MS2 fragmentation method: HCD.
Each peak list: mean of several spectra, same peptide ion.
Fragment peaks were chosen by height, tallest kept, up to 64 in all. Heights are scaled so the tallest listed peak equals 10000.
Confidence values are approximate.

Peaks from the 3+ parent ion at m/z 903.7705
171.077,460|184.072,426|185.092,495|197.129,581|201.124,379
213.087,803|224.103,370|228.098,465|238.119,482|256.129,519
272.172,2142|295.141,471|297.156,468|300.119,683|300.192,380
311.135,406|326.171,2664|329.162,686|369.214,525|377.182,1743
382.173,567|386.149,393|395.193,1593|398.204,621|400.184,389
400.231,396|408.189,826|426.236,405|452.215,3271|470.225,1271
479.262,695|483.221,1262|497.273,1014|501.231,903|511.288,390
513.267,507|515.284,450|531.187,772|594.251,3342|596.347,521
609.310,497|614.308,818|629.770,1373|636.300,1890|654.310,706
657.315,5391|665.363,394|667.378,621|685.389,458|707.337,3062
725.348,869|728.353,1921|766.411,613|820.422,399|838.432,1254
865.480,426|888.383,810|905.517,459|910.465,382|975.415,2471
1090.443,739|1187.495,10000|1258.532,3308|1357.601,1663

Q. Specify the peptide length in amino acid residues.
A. 27 residues long.

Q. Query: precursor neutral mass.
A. Computed: 2708.290 Da. Method: (m/z − 1.00728) × 3.

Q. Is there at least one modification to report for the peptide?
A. Modified: yes (cyclisation to pyroglutamate on Q1, carbamidomethylation on C21 and carbamidomethylation on C24).

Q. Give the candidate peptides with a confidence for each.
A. Q(pyro)ITSGPSAIGGSITVVAPDSC(cam)APC(cam)QPR (secure)

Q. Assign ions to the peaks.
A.
  185.092 int PS
  197.129 a2
  201.124 int SI
  213.087 int PD
  238.119 int PSA-H2O
  256.129 int PSA
  272.172 y2
  300.119 int PDS
  300.192 int TVV
  326.171 b3
  329.162 y5++
  369.214 int PSAI
  386.149 int PC(cam)Q
  395.193 b4-H2O
  400.231 y3
  426.236 int PSAIG
  452.215 b5-H2O
  470.225 b5
  531.187 int PDSC(cam)A
  594.251 y10++
  629.770 y11++
  636.300 b7-H2O
  654.310 b7
  657.315 y5
  707.337 b8-H2O
  725.348 b8
  728.353 y6
  820.422 b9-H2O
  838.432 b9
  888.383 y7
  975.415 y8
  1090.443 y9
  1187.495 y10
  1258.532 y11
  1357.601 y12